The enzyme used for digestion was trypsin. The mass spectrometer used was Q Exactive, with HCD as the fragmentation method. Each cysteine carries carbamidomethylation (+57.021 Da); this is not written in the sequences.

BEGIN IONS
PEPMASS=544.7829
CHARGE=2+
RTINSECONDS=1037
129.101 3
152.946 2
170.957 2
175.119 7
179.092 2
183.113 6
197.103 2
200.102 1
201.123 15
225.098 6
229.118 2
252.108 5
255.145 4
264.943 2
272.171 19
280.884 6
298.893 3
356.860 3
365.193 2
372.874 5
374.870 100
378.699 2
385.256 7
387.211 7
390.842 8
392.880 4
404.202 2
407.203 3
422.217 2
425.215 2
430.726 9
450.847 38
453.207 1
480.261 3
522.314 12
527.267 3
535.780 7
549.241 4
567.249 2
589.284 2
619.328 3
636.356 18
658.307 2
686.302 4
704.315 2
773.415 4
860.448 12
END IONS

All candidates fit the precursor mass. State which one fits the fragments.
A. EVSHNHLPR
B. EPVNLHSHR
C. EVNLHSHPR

It's A: EVSHNHLPR. Per candidate, the matched b and y ions number 14 for A, 2 for B and 6 for C.

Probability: 99%
Labelled peaks: {"y1+": 175.119, "y2+": 272.171, "y3+": 385.256, "y4+": 522.314, "y5+": 636.356, "y6+": 773.415, "y6++": 387.211, "y7+": 860.448, "y7++": 430.726, "y8++": 480.261, "b2+": 229.118, "b4+": 453.207, "b5+": 567.249, "b6+": 704.315, "y2-NH3+": 255.145, "y5-NH3+": 619.328, "y6-NH3++": 378.699, "y7-NH3++": 422.217, "b5-H2O+": 549.241, "b6-H2O+": 686.302, "a2+": 201.123, "a4+": 425.215, "precursor-H2O++": 535.780, "internal SH-CO": 197.103, "internal SH": 225.098, "internal HN": 252.108, "internal NHL": 365.193}